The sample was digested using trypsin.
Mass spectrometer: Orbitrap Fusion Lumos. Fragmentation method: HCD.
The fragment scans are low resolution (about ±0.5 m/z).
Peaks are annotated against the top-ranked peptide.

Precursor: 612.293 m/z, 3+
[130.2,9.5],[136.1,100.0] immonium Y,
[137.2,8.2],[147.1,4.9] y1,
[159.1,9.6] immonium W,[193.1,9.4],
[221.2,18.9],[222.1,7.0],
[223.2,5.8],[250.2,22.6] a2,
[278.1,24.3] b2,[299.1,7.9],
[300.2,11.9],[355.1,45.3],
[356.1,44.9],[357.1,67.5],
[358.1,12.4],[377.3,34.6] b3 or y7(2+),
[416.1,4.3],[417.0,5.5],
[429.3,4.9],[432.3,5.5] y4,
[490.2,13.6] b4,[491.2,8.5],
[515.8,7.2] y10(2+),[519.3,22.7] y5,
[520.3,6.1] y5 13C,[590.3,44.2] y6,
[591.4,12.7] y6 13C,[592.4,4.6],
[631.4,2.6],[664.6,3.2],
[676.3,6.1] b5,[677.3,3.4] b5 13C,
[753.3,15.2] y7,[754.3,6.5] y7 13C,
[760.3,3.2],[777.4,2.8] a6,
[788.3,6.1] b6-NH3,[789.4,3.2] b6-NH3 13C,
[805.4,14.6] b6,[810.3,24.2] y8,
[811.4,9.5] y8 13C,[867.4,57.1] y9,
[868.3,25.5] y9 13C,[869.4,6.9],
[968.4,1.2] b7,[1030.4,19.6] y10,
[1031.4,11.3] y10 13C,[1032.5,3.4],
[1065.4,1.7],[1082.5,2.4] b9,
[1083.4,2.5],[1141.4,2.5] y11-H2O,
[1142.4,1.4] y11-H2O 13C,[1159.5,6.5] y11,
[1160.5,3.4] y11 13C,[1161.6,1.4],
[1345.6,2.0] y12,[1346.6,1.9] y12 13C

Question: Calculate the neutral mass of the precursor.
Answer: First m/z − 1.00728, then × 3: 1833.857 Da.

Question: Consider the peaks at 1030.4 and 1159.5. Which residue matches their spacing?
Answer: The two peaks differ by 129.1; this matches glutamate (E), residue mass 129.0.

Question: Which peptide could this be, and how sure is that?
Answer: NYVLWEYGGYASEGVK
Assignment confidence: 99%

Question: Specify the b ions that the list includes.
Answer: b2, b4, b5, b6, b7 and b9.

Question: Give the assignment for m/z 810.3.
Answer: At m/z 810.3 the ion is y8, which denotes the last 8 residues (GYASEGVK), charge 1+.